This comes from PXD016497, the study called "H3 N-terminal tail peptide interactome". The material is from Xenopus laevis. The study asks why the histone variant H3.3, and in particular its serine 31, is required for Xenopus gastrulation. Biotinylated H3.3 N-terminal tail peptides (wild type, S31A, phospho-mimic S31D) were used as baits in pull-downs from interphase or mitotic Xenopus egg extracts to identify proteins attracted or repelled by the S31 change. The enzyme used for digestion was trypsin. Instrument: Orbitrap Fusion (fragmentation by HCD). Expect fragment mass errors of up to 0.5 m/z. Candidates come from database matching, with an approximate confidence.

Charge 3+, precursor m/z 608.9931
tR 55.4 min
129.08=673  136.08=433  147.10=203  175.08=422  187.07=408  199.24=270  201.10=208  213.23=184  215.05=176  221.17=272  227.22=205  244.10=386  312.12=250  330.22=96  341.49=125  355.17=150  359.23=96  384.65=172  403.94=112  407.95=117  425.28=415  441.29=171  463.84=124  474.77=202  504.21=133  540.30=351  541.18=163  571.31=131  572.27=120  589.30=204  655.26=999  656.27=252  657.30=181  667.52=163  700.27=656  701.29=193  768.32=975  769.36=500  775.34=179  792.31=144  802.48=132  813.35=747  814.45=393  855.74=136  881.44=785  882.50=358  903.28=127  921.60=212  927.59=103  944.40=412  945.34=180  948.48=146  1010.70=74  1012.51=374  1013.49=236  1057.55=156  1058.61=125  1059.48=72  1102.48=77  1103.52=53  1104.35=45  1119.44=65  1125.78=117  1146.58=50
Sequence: KLDAGSQLMLIDDLHR - confident, 99%
Modifications: none; Formula: C78H133N23O25S; Monoisotopic mass: 1823.9564 Da; Explained intensity: 60%; Bond coverage: 11 of 15; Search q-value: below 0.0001; Measured neutral mass: 1823.957 Da; Residues whose order the peaks leave open: K1-L2, D3-A4, G5-Q7
Peak labels: 175.08 (y1) | 312.12 (y2) | 425.28 (y3) | 213.23 (y3 2+) | 540.30 (y4) | 655.26 (y5) | 768.32 (y6) | 384.65 (y6 2+) | 881.44 (y7) | 441.29 (y7 2+) | 1012.51 (y8) | 792.31 (y14 2+) | 215.05 (b4 2+) | 700.27 (b7) | 813.35 (b8) | 944.40 (b9) | 1057.55 (b10) | 463.84 (b9-H2O 2+) | 541.18 (y4 isotope) | 656.27 (y5 isotope) | 701.29 (b7 isotope) | 769.36 (y6 isotope) | 814.45 (b8 isotope) | 882.50 (y7 isotope) | 945.34 (b9 isotope) | 1013.49 (y8 isotope) | 1058.61 (b10 isotope)